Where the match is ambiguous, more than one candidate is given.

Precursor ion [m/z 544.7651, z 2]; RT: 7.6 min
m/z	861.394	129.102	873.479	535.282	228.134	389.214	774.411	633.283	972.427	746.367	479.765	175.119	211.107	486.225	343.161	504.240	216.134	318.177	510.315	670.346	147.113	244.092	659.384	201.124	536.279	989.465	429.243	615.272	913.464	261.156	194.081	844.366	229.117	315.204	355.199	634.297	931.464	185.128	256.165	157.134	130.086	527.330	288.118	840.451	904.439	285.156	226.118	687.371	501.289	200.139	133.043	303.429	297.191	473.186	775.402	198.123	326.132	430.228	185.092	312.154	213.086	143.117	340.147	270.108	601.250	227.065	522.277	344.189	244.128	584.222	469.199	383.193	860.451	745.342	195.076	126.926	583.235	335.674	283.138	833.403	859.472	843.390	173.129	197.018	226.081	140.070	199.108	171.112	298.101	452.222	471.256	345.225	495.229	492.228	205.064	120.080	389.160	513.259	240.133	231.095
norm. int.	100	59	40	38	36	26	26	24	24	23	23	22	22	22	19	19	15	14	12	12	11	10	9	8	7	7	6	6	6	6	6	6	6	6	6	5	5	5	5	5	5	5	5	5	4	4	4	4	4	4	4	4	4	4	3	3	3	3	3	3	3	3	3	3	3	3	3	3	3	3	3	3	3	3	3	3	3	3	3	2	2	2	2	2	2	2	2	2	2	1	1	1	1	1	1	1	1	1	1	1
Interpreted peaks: y1+ +K 147.11 | y2+ +N 261.16 | y3+ +G 318.18 | y4+ +A 389.21 | y5+ +D 504.24 | y6+ +E 633.28 | y7+ +I 746.37 | y8+ +D 861.39 | y9++ +Q 495.23 | b2+ +VQ 228.13 | b3+ +D 343.16 | y1-H2O+ 129.10 | y1-NH3+ 130.09 | y2-NH3+ 244.13 | y5-H2O+ 486.23 | y6-H2O+ 615.27 | y8-H2O+ 843.39 | y8-NH3+ 844.37 | y9-NH3+ 972.43 | b2-NH3+ 211.11 | b3-NH3+ 326.13 | a2+ 200.14 | internal-DI-CO 201.12 | internal-DI 229.12 | internal-QD 244.09 | internal-DIED 473.19
Peptide call: VQDIEDAGNK - 0.99
Modifications: none | Calculated monoisotopic mass: 1087.5146 Da

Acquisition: The digesting enzyme was trypsin. Precursors were fragmented using HCD.